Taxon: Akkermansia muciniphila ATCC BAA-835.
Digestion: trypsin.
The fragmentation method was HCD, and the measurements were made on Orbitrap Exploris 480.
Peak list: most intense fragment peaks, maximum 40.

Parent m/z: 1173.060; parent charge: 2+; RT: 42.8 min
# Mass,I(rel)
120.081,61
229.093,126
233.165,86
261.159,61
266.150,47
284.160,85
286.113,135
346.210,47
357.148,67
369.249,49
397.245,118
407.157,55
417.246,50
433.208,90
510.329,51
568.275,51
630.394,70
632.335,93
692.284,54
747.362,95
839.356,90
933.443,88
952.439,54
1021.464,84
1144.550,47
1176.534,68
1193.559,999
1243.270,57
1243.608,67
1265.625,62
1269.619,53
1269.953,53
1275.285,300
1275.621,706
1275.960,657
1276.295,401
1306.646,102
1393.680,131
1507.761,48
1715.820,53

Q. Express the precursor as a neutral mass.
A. 2344.105 Da, obtained as 2 × (m/z − 1.00728).

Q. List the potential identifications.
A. FLGDYGADLSIPYWDNTAAQK
Posterior probability: 99%
Could also be: -

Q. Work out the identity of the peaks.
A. y10 = 1193.559; y12 = 1393.680; y11 = 1306.646; y7 = 747.362; y6 = 632.335; b4 = 433.208; b8 = 839.356; y8 = 933.443; a2 = 233.165; b10-H2O = 1021.464; y10-NH3 = 1176.534; b2 = 261.159; Imm-F = 120.081; internal DYGA = 407.157; b9 = 952.439; y4 = 417.246; y3 = 346.210

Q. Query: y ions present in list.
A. y3, y4, y6, y7, y8, y10, y11 and y12.

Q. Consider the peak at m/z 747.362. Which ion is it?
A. Identity of m/z 747.362: y7 - the last 7 residues (DNTAAQK), charge 1+.

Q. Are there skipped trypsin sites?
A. None.

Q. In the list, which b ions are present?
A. b2, b4, b8 and b9.